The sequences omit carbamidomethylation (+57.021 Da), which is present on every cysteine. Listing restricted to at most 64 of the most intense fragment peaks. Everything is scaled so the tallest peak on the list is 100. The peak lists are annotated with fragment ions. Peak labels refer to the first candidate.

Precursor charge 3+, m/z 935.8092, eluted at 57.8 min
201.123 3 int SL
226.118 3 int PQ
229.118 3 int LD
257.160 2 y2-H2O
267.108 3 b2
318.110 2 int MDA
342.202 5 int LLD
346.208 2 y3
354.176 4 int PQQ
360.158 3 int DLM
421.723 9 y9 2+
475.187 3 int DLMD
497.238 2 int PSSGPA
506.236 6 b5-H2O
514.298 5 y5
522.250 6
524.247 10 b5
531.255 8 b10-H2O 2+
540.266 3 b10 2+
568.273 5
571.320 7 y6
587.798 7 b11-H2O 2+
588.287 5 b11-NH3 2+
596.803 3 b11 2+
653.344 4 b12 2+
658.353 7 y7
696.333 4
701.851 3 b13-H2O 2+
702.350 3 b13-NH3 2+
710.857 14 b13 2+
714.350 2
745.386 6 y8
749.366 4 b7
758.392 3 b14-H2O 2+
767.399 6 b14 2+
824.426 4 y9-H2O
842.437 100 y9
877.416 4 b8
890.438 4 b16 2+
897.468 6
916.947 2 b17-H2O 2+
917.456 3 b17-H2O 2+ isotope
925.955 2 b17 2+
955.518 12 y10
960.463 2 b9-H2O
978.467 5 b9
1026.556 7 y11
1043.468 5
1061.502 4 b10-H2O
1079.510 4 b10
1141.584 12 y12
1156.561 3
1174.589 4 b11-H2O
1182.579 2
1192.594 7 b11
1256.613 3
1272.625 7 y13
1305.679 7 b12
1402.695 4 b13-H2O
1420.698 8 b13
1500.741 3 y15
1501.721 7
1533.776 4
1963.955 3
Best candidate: EHGSLPQQTTLLDLMDALPSSGPAAQK (confidence 0.99)
PTMs: none; Formula: C120H197N33O42S; Theoretical neutral mass: 2804.4015 Da; Explained intensity: 88%; Cleavages seen: 19 of 26; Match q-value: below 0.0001; Measured neutral mass: 2804.406 Da; Order not shown by the fragments: E1-H2, G3-L5, P6-Q7, P23-A24, A25-K27

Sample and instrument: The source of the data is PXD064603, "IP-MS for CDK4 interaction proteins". This one is from Homo sapiens. Recorded for this sample: strain: HEK-293T; material: cells; genotype: Flag-CDK4 overexpression; treatment: anti-Flag immunoprecipitation; time: 48 h after transfection; extract: Flag M2-agarose pull-down, SDS-PAGE. The proteins underwent trypsin digestion. Fragmentation by HCD; spectra measured on Orbitrap Fusion Lumos.